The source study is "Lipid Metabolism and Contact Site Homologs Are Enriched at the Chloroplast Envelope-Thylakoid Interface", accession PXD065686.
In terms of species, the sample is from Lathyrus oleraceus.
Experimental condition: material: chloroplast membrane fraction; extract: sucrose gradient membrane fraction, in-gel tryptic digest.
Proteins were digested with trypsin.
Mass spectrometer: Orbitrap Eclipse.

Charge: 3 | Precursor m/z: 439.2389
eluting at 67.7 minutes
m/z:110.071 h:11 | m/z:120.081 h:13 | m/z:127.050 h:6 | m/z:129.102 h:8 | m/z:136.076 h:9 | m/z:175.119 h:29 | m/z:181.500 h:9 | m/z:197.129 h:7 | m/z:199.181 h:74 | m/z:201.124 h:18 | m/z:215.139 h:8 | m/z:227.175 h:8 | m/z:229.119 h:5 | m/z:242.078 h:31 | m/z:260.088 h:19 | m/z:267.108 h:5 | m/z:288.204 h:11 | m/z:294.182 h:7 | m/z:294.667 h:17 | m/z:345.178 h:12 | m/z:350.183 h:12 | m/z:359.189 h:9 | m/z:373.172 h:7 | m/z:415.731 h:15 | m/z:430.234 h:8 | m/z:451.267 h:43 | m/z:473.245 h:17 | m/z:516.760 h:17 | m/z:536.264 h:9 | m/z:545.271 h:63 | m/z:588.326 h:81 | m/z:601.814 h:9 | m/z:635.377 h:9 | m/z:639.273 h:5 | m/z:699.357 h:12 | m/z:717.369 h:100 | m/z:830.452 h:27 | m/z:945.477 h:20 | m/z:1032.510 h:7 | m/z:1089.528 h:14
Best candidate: LIGSDIEHYIR (secure, 99%)
Formula: C59H94N16O18
Monoisotopic mass: 1314.6932 Da
Error: +1.3 ppm
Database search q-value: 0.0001
Species: Pisum sativum
Measured neutral mass: 1314.695 Da
Order not fixed by the main ion series: none
Marked peaks: 175.12 (y(1)), 288.20 (y(2)), 451.27 (y(3)), 588.33 (y(4)), 294.67 (y(4)++), 717.37 (y(5)), 359.19 (y(5)++), 830.45 (y(6)), 415.73 (y(6)++), 945.48 (y(7)), 473.25 (y(7)++), 1032.51 (y(8)), 516.76 (y(8)++), 1089.53 (y(9)), 545.27 (y(9)++), 601.81 (y(10)++), 227.18 (b(2)), 699.36 (y(5)-H2O), 350.18 (y(5)-H2O++), 536.26 (y(9)-H2O++), 199.18 (a(2)), 201.12 (int(DI-CO)), 229.12 (int(DI)), 242.08 (int(GSD-H2O)), 260.09 (int(GSD)), 267.11 (int(EH)), 373.17 (int(IGSD)), 110.07 (immonium H), 136.08 (immonium Y)